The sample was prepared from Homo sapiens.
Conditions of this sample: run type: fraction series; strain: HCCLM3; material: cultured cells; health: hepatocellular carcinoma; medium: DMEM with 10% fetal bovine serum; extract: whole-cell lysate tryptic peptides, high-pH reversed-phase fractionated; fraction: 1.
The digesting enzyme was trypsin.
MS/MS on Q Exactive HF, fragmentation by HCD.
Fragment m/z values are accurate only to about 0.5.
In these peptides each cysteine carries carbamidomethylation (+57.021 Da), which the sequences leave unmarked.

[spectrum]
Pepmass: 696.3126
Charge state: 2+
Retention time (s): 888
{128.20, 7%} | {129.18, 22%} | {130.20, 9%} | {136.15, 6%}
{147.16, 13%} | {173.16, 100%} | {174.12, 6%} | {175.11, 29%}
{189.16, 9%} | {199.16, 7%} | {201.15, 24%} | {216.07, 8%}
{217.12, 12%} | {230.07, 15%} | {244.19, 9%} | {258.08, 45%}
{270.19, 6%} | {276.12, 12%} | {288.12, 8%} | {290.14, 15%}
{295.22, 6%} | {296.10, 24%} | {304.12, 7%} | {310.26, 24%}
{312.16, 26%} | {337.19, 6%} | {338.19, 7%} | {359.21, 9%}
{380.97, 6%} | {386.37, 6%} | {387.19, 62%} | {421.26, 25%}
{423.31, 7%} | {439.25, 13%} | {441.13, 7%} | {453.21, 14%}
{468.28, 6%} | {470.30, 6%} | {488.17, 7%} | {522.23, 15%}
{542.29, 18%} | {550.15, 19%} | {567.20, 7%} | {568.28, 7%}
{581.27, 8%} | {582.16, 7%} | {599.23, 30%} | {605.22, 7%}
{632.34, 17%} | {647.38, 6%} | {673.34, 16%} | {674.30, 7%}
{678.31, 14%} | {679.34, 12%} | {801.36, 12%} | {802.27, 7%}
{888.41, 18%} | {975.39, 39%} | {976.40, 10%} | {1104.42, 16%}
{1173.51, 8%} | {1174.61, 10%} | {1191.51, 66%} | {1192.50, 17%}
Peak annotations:
175.11 y1 +R
312.16 y2 +H
441.13 y3 +E
542.29 y4 +T
673.34 y5 +M
801.36 y6 +Q
888.41 y7 +S
975.39 y8 +S
488.17 y8++
1104.42 y9 +E
1191.51 y10 +S
201.15 b2 +TV
288.12 b3 +S
295.22 y2-NH3
423.31 y3-H2O
1173.51 y10-H2O
270.19 b3-H2O
173.16 a2
674.30 y5 13C
802.27 y6 13C
976.40 y8 13C
1192.50 y10 13C
Putative peptide: TVSESSQMTEHR (very high)
Mods: none | Molecular formula: C54H90N18O23S | Matched intensity: 44% | Bonds covered: 10 of 11 | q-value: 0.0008 | Protein's organism: Homo sapiens | Observed mass: 1390.611 Da | Order not fixed by the main ion series: T1-V2